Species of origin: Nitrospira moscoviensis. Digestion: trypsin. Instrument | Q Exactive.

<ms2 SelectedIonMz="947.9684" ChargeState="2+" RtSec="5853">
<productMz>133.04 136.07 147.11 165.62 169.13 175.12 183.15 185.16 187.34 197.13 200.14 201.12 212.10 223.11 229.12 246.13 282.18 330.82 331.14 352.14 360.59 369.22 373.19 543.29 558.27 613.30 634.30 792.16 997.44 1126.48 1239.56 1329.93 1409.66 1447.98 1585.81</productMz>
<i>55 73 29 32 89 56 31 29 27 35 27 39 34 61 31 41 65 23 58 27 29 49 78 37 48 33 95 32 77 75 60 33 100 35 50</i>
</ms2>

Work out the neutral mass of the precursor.
Neutral mass = 2 × (m/z − 1.00728) = 1893.922 Da.

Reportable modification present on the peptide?
Yes. Mods: carbamidomethylation on C3.

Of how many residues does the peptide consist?
16 residues.

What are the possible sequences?
IVC[+57.0215]IGLLEFTDQMEAR (secure, 99%)

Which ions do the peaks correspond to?
1409.66 is y12; 634.30 is y5; 373.19 is b3; 997.44 is y8; 1126.48 is y9; 1239.56 is y10; 331.14 is internal C[+57.0215]IG; 175.12 is y1; 133.04 is immonium C(cam); 543.29 is b5; 185.16 is a2

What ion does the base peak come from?
The m/z 1409.66 peak is y12, meaning the last 12 residues (GLLEFTDQMEAR), charge 1+.

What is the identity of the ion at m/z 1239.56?
m/z 1239.56 corresponds to y10, i.e. the last 10 residues (LEFTDQMEAR), charge 1+.